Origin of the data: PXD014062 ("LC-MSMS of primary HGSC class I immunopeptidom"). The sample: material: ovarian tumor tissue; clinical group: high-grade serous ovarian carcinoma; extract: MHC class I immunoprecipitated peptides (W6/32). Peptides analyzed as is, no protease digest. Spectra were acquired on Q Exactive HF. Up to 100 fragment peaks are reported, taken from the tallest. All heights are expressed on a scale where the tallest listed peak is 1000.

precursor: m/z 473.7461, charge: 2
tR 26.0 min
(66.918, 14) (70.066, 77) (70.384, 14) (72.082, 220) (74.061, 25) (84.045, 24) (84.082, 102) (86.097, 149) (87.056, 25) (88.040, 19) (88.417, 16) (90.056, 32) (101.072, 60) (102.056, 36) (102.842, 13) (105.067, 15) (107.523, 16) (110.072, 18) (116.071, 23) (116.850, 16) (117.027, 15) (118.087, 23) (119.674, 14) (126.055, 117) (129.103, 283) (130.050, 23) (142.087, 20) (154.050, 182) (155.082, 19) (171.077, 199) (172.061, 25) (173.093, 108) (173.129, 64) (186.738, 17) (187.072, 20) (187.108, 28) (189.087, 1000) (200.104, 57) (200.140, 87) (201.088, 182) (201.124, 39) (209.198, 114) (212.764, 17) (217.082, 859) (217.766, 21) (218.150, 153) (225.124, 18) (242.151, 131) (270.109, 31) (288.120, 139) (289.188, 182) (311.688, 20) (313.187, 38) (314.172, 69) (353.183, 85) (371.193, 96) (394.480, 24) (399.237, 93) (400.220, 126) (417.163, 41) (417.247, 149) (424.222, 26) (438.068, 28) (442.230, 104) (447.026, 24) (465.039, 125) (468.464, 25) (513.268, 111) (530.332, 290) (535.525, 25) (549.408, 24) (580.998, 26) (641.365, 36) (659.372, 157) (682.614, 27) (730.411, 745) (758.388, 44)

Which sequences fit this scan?
SEAEIQAKA
Conf.: confident, 99%

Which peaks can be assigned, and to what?
189.087 a2
217.082 b2
730.411 y7
530.332 y5
201.088 internal EA
289.188 y3
659.372 y6
218.150 y2
86.097 immonium L/I
417.247 y4
288.120 b3
242.151 internal IQ
400.220 y4-17
173.093 internal EA-28
442.230 internal AEIQ
84.082 immonium K-17
371.193 internal EIQ
399.237 y4-18
200.140 y2-18
353.183 internal EIQ-18
314.172 internal AEI
101.072 immonium Q
200.104 internal QA
417.163 b4
201.124 y2-17
313.187 internal IQA
641.365 y6-18
102.056 immonium E
90.056 y1
270.109 b3-18
84.045 immonium E-18

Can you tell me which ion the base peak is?
The ion a2 accounts for m/z 189.087: the first 2 residues (SE), charge 1+, minus CO.

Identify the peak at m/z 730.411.
The peak at m/z 730.411 is y7: the last 7 residues (AEIQAKA), charge 1+.

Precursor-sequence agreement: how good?
That is an error of +1.0 ppm, since the calculated m/z is 473.7456.